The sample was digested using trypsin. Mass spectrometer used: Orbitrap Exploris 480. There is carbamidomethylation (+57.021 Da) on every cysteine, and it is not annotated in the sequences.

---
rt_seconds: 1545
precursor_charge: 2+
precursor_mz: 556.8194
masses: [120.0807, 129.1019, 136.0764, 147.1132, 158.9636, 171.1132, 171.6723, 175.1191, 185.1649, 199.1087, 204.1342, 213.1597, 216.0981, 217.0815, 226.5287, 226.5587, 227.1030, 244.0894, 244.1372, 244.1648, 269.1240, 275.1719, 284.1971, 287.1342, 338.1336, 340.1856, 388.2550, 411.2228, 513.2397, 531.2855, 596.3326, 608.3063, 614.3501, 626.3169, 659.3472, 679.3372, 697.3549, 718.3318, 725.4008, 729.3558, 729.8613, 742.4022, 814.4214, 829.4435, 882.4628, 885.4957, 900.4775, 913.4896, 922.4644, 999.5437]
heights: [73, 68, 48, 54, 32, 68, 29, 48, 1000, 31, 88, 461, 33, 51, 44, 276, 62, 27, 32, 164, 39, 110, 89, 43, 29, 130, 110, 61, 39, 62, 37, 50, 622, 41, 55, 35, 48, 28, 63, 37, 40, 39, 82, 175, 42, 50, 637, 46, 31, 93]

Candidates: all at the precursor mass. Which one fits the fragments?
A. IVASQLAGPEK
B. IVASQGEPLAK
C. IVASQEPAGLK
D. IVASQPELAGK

D
Match counts for b and y ions: 8 for A, 8 for B, 9 for C and 12 for D.

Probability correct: 0.99
Ion assignments: [(147.1132, "y1"), (204.1342, "y2"), (275.1719, "y3"), (388.2550, "y4"), (614.3501, "y6"), (742.4022, "y7"), (829.4435, "y8"), (900.4775, "y9"), (999.5437, "y10"), (213.1597, "b2"), (284.1971, "b3"), (596.3326, "b6"), (129.1019, "y1-H2O"), (882.4628, "y9-H2O"), (185.1649, "a2"), (171.1132, "internal VA"), (199.1087, "internal PE-CO"), (216.0981, "internal SQ"), (227.1030, "internal PE"), (269.1240, "internal ASQ-H2O"), (287.1342, "internal ASQ"), (340.1856, "internal PEL"), (411.2228, "internal PELA")]